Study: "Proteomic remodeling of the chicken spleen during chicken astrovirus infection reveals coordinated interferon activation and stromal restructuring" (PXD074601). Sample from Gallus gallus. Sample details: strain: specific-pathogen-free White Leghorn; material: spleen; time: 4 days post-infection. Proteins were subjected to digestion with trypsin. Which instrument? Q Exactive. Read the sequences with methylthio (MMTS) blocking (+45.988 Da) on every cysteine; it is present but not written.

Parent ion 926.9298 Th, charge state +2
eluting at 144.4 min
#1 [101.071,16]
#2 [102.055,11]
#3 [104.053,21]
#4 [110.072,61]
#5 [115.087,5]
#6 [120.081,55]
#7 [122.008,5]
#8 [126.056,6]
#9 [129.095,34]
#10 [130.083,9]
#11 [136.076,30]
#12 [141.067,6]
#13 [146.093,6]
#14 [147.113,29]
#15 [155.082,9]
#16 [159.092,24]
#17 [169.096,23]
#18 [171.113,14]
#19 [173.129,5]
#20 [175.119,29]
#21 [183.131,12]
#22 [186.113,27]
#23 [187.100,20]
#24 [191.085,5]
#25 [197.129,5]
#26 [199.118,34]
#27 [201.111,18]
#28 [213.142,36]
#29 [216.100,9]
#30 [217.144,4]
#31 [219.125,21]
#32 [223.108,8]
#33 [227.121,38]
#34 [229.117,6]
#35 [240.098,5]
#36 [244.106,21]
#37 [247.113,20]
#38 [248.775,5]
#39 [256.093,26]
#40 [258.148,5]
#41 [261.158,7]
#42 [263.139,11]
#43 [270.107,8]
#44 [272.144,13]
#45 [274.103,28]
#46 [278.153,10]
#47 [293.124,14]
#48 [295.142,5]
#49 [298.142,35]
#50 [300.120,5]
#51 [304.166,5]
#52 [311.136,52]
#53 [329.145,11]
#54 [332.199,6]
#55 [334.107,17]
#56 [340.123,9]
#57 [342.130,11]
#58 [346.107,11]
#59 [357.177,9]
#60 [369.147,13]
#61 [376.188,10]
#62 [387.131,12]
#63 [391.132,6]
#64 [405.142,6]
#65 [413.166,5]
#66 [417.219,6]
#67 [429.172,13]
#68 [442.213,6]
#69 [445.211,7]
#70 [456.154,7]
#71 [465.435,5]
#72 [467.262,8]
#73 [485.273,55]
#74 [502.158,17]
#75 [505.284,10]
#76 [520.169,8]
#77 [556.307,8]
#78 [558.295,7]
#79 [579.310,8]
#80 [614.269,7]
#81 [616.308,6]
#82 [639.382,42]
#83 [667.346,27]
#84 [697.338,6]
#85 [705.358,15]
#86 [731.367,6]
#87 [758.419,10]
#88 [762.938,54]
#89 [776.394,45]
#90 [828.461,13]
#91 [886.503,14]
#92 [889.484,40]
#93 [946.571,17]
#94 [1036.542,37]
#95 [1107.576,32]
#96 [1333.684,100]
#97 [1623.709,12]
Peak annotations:
ion	m/z
y1 +K	147.113
y2 +M	278.153
y4 +NL	505.284
y6 +EA	705.358
y7 +A	776.394
y8 +L	889.484
y9 +F	1036.542
y10 +A	1107.576
y12 +PE	1333.684
y12^2	667.346
b3 +EGS	274.103
b4 +M	405.142
b5 +D	520.169
b3-18	256.093
b4-18	387.131
b5-18	502.158
a1	102.055
internal PEA	298.142
internal AFL	332.199
internal SMD	334.107
internal DPE	342.130
internal DPEA	413.166
internal PEAF	445.211
internal PEAFL	558.295
Imm-M	104.053
Imm-F	120.081
Possible sequences:
1) EGSMDPEAFLAEANLMK | 99%
Molecular formula: C79H125N19O28S2
Theoretical neutral mass: 1851.8383 Da
Explained intensity: 37%
From protein: Tyrosine-protein kinase (BLK, E1BYL7)
Residues: 293-309
Observed mass: 1851.845 Da
Order taken from the database: E1-S3, P6-E7, E12-A13, N14-L15